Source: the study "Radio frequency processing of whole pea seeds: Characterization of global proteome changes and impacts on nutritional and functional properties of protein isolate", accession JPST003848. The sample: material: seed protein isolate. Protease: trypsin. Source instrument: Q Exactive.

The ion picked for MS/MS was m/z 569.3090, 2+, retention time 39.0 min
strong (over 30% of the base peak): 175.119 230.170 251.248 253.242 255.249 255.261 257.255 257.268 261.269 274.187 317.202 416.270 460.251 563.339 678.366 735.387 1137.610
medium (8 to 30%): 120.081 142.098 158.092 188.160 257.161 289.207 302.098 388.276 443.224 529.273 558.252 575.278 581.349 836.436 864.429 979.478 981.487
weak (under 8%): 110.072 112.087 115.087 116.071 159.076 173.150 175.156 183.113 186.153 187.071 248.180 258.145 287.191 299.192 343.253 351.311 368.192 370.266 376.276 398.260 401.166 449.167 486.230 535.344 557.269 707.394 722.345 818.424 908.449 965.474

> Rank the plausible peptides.
1. [+229.1629]-SVFN[+0.9840]GEVR | 99%

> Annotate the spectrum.
112.087 → imm(R-NH3)
120.081 → imm(F)
158.092 → y(1)-NH3
159.076 → internal GE-CO
175.119 → y(1)
187.071 → internal GE
230.170 → intact tag
257.161 → y(2)-NH3
274.187 → y(2)
289.207 → a(1)
302.098 → internal N[+0.9840]GE
317.202 → b(1)
388.276 → a(2)
398.260 → b(2)-H2O
401.166 → internal N[+0.9840]GEV
416.270 → b(2)
443.224 → y(4)-NH3
449.167 → internal FN[+0.9840]GE
460.251 → y(4)
535.344 → a(3)
557.269 → y(5)-H2O
558.252 → y(5)-NH3
563.339 → b(3)
575.278 → y(5)
678.366 → b(4)
707.394 → a(5)
722.345 → y(6)
735.387 → b(5)
836.436 → a(6)
864.429 → b(6)
1137.610 → prec

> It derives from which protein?
Cupin type-1 domain-containing protein (KIW84_032049, A0A9D4XTC5, Pisum sativum), residues 468 to 475.